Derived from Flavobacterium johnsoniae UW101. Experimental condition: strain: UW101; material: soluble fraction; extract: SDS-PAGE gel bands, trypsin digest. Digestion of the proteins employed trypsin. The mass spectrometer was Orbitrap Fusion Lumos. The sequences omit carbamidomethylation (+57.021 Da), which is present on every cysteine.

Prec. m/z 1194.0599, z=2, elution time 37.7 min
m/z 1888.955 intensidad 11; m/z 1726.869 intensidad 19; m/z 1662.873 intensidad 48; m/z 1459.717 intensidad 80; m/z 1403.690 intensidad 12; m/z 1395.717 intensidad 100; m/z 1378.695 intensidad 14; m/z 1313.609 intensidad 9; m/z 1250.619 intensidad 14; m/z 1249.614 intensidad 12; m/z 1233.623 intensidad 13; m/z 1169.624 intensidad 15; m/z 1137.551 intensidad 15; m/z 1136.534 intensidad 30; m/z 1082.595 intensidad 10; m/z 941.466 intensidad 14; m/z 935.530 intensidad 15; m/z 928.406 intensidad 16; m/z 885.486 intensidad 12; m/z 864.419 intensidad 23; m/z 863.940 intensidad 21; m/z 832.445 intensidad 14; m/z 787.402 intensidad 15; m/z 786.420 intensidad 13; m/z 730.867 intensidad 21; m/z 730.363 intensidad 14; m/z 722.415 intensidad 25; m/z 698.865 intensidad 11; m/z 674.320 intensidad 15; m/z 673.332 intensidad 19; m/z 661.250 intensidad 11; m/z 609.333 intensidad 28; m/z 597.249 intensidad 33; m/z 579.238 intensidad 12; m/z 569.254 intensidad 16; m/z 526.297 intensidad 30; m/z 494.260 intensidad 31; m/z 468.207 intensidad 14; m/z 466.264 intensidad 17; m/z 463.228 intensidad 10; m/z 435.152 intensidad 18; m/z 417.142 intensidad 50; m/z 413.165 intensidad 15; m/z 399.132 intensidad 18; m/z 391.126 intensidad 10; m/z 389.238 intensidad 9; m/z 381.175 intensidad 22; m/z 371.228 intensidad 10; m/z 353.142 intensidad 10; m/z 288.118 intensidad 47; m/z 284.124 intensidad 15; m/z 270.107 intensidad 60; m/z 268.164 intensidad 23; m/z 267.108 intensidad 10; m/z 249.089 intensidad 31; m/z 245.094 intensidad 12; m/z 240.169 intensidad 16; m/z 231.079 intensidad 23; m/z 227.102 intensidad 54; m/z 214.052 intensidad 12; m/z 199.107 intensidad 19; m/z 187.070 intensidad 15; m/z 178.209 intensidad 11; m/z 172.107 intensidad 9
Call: GETM[Oxidation]PEPGLPESFNVLM[Oxidation]HELK
Chance of being right: 99%
Next best: none
PTMs: oxidation on M4 and oxidation on M17
Molecular formula: C104H163N25O35S2
Theoretical neutral mass: 2386.1185 Da
Error: -5.5 ppm
Matched intensity: 63%
Backbone bonds with an ion: 11 of 20
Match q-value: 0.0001
Species: Flavobacterium johnsoniae
Observed mass: 2386.105 Da
Order not shown by the fragments: G1-E2, P5-E6, P7-L9, P10-E11, S12-N14, E19-K21
Peak assignments: 187.07 = b2; 268.16 = internal PGL; 270.11 = b3-H2O; 284.12 = internal EPG; 288.12 = b3; 371.23 = y3-H2O; 381.18 = internal PEPG; 389.24 = y3; 417.14 = b4-H2O; 435.15 = b4; 468.21 = b5-CH4SO; 494.26 = internal PEPGL; 526.30 = y4; 597.25 = b6-CH4SO; 609.33 = y5-CH4SO; 661.25 = b6; 673.33 = y5; 722.42 = y6-CH4SO; 730.36 = y12 2+; 730.87 = y12 2+ iso1; 786.42 = y6; 863.94 = y15 2+; 885.49 = y7; 928.41 = b9; 935.53 = y8-CH4SO; 1082.60 = y9-CH4SO; 1169.62 = y10-CH4SO; 1233.62 = y10; 1395.72 = y12-CH4SO; 1459.72 = y12; 1662.87 = y15-CH4SO; 1726.87 = y15